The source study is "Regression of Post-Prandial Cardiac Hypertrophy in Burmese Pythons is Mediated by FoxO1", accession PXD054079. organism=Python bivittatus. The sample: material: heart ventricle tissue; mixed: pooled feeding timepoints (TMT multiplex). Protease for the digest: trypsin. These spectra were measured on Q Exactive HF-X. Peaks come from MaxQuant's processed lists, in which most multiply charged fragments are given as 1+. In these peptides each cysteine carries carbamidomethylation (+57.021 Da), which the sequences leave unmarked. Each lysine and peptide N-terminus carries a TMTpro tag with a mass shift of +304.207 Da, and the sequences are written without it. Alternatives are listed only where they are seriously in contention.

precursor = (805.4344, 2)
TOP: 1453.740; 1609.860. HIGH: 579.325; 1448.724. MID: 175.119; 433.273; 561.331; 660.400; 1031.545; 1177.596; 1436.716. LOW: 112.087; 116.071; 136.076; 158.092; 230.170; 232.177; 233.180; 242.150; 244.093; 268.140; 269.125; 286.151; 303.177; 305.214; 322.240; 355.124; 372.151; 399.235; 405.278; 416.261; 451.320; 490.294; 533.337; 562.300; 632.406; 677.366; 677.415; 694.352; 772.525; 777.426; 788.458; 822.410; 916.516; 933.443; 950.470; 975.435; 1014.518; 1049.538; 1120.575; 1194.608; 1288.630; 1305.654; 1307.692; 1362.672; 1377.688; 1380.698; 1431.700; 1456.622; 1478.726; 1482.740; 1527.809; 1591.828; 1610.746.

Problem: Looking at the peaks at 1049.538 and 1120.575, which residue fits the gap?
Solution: Gap of 71.037 observed, consistent with residue mass 71.037 for alanine (A).

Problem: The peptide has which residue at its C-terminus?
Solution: Arginine, R.

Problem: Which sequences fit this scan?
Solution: QGAVQQDYLQR - 0.99

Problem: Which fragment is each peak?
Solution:
m/z 175.119: y1
m/z 303.177: y2
m/z 416.261: y3
m/z 579.325: y4
m/z 694.352: y5
m/z 822.410: y6
m/z 950.470: y7
m/z 1049.538: y8
m/z 1120.575: y9
m/z 1177.596: y10
m/z 433.273: b1
m/z 490.294: b2
m/z 561.331: b3
m/z 660.400: b4
m/z 788.458: b5
m/z 916.516: b6
m/z 1031.545: b7
m/z 1194.608: b8
m/z 1307.692: b9
m/z 158.092: y1-NH3
m/z 286.151: y2-NH3
m/z 399.235: y3-NH3
m/z 562.300: y4-NH3
m/z 933.443: y7-NH3
m/z 1014.518: b7-NH3
m/z 405.278: a1
m/z 533.337: a3
m/z 632.406: a4
m/z 1609.860: p
m/z 372.151: internal QQD
m/z 112.087: R-NH3 immonium
m/z 136.076: Y immonium
m/z 305.214: tag ion